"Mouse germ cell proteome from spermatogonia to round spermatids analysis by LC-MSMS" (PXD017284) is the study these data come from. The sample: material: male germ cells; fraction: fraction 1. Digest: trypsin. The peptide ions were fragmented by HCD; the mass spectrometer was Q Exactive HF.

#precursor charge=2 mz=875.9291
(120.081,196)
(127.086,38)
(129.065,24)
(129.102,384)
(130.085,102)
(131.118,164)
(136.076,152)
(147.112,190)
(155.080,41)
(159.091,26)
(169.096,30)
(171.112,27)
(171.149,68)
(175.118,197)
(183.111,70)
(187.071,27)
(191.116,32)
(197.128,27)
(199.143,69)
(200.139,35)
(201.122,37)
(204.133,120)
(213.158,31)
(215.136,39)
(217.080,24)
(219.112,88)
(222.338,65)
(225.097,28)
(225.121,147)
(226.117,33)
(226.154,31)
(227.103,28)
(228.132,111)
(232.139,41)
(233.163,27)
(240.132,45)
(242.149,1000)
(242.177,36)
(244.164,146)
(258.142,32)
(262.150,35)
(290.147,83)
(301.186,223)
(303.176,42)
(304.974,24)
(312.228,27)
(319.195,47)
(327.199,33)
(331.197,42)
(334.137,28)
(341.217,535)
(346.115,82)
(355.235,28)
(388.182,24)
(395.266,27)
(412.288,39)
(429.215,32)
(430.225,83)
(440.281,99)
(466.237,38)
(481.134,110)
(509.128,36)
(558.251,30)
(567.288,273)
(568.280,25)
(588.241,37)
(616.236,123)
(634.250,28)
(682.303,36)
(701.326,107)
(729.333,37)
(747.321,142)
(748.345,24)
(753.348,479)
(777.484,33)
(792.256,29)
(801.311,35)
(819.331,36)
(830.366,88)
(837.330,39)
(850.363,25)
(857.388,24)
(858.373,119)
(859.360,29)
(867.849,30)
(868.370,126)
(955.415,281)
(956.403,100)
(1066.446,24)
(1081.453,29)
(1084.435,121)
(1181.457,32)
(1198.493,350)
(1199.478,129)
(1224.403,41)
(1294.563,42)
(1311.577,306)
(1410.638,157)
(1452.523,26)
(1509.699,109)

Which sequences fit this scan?
LQVVLNESN(deam)ADTYAGR, probability 99%

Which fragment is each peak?
242.149 is b2, 341.217 is b3, 753.348 is y7, 1198.493 is y11, 1311.577 is y12, 955.415 is y9, 567.288 is y5, 175.118 is y1, 1410.638 is y13, 136.076 is immonium Y, 225.121 is b2-NH3, 868.370 is y8, 1084.435 is y10, 228.132 is int. QV, 1509.699 is y14, 440.281 is b4, 199.143 is int. VV, 171.149 is int. VV-CO, 303.176 is y3, 1294.563 is y12-NH3, 232.139 is y2, 412.288 is a4, 466.237 is y4, 682.303 is y6, 200.139 is int. QV-CO, 327.199 is int. QVV, 1181.457 is y11-NH3, 213.158 is int. VL, 187.071 is int. N(deam)A, 312.228 is int. VVL, 850.363 is y8-H2O, 1066.446 is y10-H2O, 129.065 is int. AG, 217.080 is int. ES

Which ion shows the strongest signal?
The annotation at m/z 242.149 is b2, which stands for the first 2 residues (LQ), charge 1+.